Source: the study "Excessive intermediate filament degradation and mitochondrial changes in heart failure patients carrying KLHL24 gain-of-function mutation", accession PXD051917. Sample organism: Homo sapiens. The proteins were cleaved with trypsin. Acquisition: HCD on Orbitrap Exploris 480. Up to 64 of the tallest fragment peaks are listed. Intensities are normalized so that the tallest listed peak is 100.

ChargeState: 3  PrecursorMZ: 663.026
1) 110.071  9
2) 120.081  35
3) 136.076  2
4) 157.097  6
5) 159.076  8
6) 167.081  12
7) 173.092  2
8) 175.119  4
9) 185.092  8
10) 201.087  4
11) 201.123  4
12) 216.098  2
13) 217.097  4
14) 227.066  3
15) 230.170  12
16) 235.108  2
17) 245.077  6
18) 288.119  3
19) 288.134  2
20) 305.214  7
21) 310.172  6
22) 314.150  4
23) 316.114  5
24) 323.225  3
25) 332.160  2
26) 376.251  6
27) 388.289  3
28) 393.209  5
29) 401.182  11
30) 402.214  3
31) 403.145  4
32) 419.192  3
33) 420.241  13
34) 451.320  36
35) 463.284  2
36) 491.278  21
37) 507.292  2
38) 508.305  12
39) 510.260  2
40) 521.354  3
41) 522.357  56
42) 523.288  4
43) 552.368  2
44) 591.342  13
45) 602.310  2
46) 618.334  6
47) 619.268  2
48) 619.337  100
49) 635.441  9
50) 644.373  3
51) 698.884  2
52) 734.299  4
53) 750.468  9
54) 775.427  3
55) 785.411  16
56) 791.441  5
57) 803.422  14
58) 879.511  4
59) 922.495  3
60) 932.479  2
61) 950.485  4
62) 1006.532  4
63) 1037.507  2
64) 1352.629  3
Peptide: [TMTpro]-DAQPSFSAEDIAK[TMTpro] [firm]
Mods: a TMTpro tag on the N-terminus and a TMTpro tag on K13 | Theoretical neutral mass: 1986.0555 Da | Protein match: DNA replication licensing factor MCM3 (MCM3, P25205) | Residues: 271-283 | Observed mass: 1986.056 Da | Order not fixed by the main ion series: P4-S5, S7-A8
Identified fragments: 451.32 (y1), 522.36 (y2), 635.44 (y3), 750.47 (y4), 879.51 (y5), 420.24 (b1), 491.28 (b2), 619.34 (b3), 803.42 (b5), 950.49 (b6), 1352.63 (b10), 602.31 (b3-NH3), 785.41 (b5-H2O), 932.48 (b6-H2O), 463.28 (a2), 591.34 (a3), 775.43 (a5), 922.50 (a6), 157.10 (int PS-CO), 159.08 (int SA), 167.08 (int PS-H2O), 173.09 (int AE-CO), 185.09 (int PS), 201.09 (int AE), 217.10 (int SF-H2O), 227.07 (int ED-H2O), 235.11 (int SF), 245.08 (int ED), 288.12 (int SAE), 314.15 (int PSF-H2O), 316.11 (int AED), 332.16 (int PSF), 403.15 (int SAED), 419.19 (int PSFS), 619.27 (int PSFSAE), 120.08 (imm F), 305.21 (tag ion)